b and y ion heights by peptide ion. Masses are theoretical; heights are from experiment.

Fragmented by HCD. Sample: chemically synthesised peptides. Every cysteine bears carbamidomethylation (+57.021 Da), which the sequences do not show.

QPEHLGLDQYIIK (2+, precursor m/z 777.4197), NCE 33
147.113/87 <y1>
226.119/5 <b2>
260.197/100 <y2>
355.161/7 <b3>
373.281/25 <y3>
445.722/10 <b8²⁺>
509.751/6 <b9²⁺>
536.344/13 <y4>
591.283/3 <b10²⁺>
600.343/23 <y10²⁺>
605.304/5 <b5>
664.403/26 <y5>
664.864/5 <y11²⁺>
713.390/13 <y12²⁺>
775.410/6 <b7>
779.430/15 <y6>
890.437/9 <b8>
892.514/8 <y7>
949.535/78 <y8>
1018.495/7 <b9>
1062.619/34 <y9>
1181.559/7 <b10>
1199.678/11 <y10>
1294.643/2 <b11>
1328.721/14 <y11>
1407.727/3 <b12>

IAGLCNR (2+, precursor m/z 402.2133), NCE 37
175.119/34 <y1>
185.128/20 <b2>
242.150/13 <b3>
289.162/9 <y2>
449.193/32 <y3>
562.277/9 <y4>
619.298/87 <y5>
690.335/100 <y6>

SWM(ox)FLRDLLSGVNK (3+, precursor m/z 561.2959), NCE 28
147.113/5 <y1>
252.642/1 <y5²⁺>
261.156/9 <y2>
274.119/25 <b2>
360.224/2 <y3>
417.246/5 <y4>
419.207/2 <b6²⁺>
421.154/3 <b3>
476.721/6 <b7²⁺>
501.291/7 <y9²⁺>
504.278/24 <y5>
557.833/8 <y10²⁺>
589.805/2 <b9²⁺>
617.362/15 <y6>
631.367/34 <y11²⁺>
704.884/100 <y12²⁺>
711.366/2 <b12²⁺>
730.446/2 <y7>
797.924/4 <y13²⁺>
845.473/3 <y8>
952.435/4 <b7>
1065.519/6 <b8>
1178.603/1 <b9>
1322.656/1 <b11>

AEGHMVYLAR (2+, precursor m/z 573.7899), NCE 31
175.119/13 <y1>
201.087/10 <b2>
246.156/5 <y2>
258.108/2 <b3>
359.240/7 <y3>
395.167/24 <b4>
445.239/41 <y7²⁺>
473.750/45 <y8²⁺>
522.303/39 <y4>
526.208/15 <b5>
538.271/15 <y9²⁺>
621.372/63 <y5>
625.276/10 <b6>
752.412/100 <y6>
788.340/5 <b7>
889.471/8 <y7>
901.424/3 <b8>
946.493/26 <y8>
972.461/2 <b9>
1075.535/1 <y9>

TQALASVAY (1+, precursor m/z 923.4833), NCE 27
230.114/41 <b2>
253.118/10 <y2>
301.151/100 <b3>
352.187/2 <y3>
414.235/46 <b4>
439.219/3 <y4>
485.272/49 <b5>
510.256/2 <y5>
572.304/28 <b6>
623.340/6 <y6>
671.372/20 <b7>
694.377/3 <y7>
742.409/11 <b8>

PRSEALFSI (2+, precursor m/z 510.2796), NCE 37
132.102/42 <y1>
219.134/55 <y2>
235.622/1 <b4²⁺>
254.161/9 <b2>
271.140/4 <b5²⁺>
327.682/1 <b6²⁺>
341.193/2 <b3>
366.202/1 <y3>
401.216/1 <b7²⁺>
470.236/18 <b4>
541.273/56 <b5>
654.357/100 <b6>
801.425/34 <b7>
888.457/8 <b8>

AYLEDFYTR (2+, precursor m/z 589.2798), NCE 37
175.119/25 <y1>
235.108/73 <b2>
276.167/11 <y2>
348.192/5 <b3>
439.230/17 <y3>
477.234/5 <b4>
586.298/100 <y4>
701.325/74 <y5>
830.368/94 <y6>
943.452/96 <y7>
1106.515/3 <y8>

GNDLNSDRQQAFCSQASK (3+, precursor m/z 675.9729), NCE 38
147.113/39 <y1>
172.072/73 <b2>
234.145/70 <y2>
287.099/100 <b3>
305.182/47 <y3>
400.183/5 <b4>
433.241/10 <y4>
520.273/36 <y5>
655.817/13 <y11²⁺>
680.303/41 <y6>
713.331/7 <y12²⁺>
756.847/19 <y13²⁺>
797.339/6 <b14²⁺>
813.868/35 <y14²⁺>
827.372/33 <y7>
870.410/10 <y15²⁺>
872.386/4 <b8>
898.409/24 <y8>
927.924/8 <y16²⁺>
1000.444/6 <b9>
1026.467/6 <y9>
1154.526/4 <y10>